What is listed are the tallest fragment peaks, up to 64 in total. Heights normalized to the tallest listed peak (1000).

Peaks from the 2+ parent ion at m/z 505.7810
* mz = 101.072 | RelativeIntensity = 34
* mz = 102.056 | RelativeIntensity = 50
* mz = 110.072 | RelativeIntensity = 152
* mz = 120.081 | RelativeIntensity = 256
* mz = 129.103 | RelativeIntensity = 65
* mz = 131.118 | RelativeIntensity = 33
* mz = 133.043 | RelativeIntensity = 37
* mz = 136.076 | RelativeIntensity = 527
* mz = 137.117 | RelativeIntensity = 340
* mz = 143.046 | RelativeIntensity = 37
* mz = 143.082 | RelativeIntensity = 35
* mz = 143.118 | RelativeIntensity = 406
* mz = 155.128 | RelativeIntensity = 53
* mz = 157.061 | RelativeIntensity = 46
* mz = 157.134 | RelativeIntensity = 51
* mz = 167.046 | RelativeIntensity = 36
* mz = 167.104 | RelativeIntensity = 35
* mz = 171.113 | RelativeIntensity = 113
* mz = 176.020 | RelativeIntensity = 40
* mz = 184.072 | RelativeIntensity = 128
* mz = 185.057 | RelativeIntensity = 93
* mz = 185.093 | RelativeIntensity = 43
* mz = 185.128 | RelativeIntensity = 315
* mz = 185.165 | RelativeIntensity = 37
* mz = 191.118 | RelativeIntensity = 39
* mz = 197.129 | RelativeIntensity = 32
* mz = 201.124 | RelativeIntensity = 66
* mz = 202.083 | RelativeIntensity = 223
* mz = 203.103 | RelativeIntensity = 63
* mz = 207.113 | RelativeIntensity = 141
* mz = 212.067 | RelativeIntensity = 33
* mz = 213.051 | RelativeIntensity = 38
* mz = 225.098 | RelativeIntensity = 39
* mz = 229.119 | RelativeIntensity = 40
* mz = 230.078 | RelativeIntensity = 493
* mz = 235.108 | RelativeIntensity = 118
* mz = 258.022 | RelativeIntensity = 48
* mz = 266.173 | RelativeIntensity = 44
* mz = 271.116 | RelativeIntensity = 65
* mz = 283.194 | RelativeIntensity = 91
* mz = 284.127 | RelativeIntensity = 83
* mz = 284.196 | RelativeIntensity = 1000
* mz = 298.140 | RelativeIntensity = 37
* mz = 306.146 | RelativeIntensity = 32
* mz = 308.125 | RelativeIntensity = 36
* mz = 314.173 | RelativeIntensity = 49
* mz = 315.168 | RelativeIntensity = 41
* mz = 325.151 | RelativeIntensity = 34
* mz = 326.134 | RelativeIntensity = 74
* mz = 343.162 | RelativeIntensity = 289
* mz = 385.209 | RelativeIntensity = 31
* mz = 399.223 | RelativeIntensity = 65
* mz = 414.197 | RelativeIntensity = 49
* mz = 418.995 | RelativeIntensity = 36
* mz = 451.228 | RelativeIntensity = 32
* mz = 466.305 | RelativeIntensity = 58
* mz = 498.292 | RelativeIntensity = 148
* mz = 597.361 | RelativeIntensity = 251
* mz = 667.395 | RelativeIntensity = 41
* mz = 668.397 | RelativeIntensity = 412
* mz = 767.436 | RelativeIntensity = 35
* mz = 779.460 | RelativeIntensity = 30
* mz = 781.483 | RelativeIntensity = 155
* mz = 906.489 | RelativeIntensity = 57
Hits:
* NDLAVVDVR[Label:13C(6)15N(4)]	confident
Modified residues: a heavy SILAC label on R9 | Calculated mass: 1009.5432 Da | Intensity explained: 57% | Protein match: Nucleolin (NCL, P19338) | Residues: 334-342 | Measured neutral mass: 1009.547 Da | Stretches of unproven order: N1-D2
Assignments: 143.118: internal AV-CO; 171.113: internal AV; 185.128: y1; 201.124: internal DL-CO; 202.083: a2; 212.067: b2-H2O; 213.051: b2-NH3; 229.119: internal DL; 230.078: b2; 284.196: y2; 314.173: internal VVD; 315.168: a3; 325.151: b3-H2O; 326.134: b3-NH3; 343.162: b3; 385.209: internal AVVD; 399.223: y3; 414.197: b4; 498.292: y4; 597.361: y5; 668.397: y6; 781.483: y7

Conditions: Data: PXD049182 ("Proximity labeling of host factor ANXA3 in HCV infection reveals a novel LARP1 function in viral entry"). The study looks for host proteins near annexin A3 (ANXA3) in hepatitis C virus-infected hepatoma cells, using BioID2 proximity labeling with SILAC quantification. ANXA3-BioID2 or BioID2-only cells, HCV-infected or uninfected, were biotin-labeled. Experimental condition: organism: Homo sapiens; hepatitis C virus; strain: Huh7.5; material: cell lysate streptavidin pull-down; extract: biotinylated proteins, streptavidin enrichment, in-gel trypsin digest. Proteolytic enzyme: trypsin. The peptide ions were fragmented by HCD; the mass spectrometer was Q Exactive.